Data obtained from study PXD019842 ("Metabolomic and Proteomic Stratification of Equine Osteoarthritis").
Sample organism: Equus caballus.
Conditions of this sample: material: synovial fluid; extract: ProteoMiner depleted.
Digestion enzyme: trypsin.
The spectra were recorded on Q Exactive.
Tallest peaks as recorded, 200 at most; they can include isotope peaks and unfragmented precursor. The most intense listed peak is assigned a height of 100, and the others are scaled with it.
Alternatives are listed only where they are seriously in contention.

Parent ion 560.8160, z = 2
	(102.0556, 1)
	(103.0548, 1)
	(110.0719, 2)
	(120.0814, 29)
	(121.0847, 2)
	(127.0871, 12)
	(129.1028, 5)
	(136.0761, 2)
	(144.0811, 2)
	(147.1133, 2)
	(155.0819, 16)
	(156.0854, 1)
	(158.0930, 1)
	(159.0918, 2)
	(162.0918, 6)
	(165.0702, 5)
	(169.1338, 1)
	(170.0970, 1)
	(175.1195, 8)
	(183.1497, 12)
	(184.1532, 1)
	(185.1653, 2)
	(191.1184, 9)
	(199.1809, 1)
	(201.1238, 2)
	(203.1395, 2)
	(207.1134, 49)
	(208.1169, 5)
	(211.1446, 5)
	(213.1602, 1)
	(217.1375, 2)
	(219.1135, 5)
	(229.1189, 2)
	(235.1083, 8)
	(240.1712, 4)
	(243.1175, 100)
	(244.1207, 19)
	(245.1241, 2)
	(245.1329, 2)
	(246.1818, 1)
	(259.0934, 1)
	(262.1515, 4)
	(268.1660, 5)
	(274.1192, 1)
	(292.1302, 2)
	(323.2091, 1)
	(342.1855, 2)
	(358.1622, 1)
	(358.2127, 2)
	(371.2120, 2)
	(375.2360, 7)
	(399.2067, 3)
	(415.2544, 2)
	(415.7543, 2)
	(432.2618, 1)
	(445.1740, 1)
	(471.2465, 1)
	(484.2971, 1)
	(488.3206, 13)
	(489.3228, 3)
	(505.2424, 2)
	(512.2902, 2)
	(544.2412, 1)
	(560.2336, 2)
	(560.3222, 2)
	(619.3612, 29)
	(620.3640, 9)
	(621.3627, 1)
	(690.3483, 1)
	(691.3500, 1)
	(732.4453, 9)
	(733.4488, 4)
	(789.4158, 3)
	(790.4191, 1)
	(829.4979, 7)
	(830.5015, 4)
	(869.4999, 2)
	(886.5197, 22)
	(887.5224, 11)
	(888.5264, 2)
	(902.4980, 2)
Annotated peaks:
175.1195  y1
262.1515  y2
375.2360  y3
488.3206  y4
619.3612  y5
732.4453  y6
829.4979  y7
415.2544  y7^2
886.5197  y8
235.1083  b2
292.1302  b3
158.0930  y1-NH3
358.2127  y3-NH3
869.4999  y8-NH3
274.1192  b3-H2O
207.1134  a2
127.0871  int. GP-CO
155.0819  int. GP
183.1497  int. PI-CO
201.1238  int. IS
211.1446  int. PI
217.1375  int. IM-CO
245.1329  int. IM
268.1660  int. GPI
342.1855  int. PIM
399.2067  int. GPIM
120.0814  immonium F
121.0847  immonium F iso1
156.0854  int. GP iso1
184.1532  int. PI-CO iso1
208.1169  a2 iso1
415.7543  y7^2 iso1
489.3228  y4 iso1
620.3640  y5 iso1
621.3627  y5 iso2
733.4488  y6 iso1
830.5015  y7 iso1
887.5224  y8 iso1
888.5264  y8 iso2
Leading candidate: SFGPIMIISR 0.99
Molecular formula: C51H85N13O13S
Cleavages seen: 8 of 9
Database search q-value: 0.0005
Protein match: 10-formyltetrahydrofolate dehydrogenase (ALDH1L1, H9H007)
Location: 817-826
Organism: Equus caballus